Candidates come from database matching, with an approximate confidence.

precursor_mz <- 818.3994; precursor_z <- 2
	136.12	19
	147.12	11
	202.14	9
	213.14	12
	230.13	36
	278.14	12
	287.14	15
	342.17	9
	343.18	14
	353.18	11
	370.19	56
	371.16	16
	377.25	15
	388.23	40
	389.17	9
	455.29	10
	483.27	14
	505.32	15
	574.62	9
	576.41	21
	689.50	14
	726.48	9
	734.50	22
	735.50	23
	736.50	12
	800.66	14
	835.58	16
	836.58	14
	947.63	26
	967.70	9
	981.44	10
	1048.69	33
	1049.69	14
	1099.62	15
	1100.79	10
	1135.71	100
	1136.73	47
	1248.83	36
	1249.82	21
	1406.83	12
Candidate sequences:
1) NDGTISTEELAQVMK (confidence 0.99)
Modified residues: none
Share of listed intensity explained: 72%
Measured neutral mass: 1634.784 Da
Order not shown by the fragments: N1-D2, T7-L10
Annotation: 147.12 y1 | 202.14 a2 | 213.14 b2-NH3 | 230.13 b2 | 278.14 y2 | 287.14 b3 | 370.19 b4-H2O | 377.25 y3 | 388.23 b4 | 389.17 b4 M+1 | 483.27 b5-H2O | 505.32 y4 | 576.41 y5 | 689.50 y6 or b7 | 800.66 y7-H2O or b8-H2O | 947.63 y8 or b9 | 1048.69 y9 | 1049.69 y9 M+1 | 1135.71 y10 | 1136.73 y10 M+1 | 1248.83 y11 | 1249.82 y11 M+1 | 1406.83 y13

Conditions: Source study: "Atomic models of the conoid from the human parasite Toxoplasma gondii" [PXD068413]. Source organism: Toxoplasma gondii. Proteins were cut into peptides with trypsin. Tandem mass spectra were obtained on Orbitrap Eclipse. The fragment scans are low resolution (about ±0.5 m/z).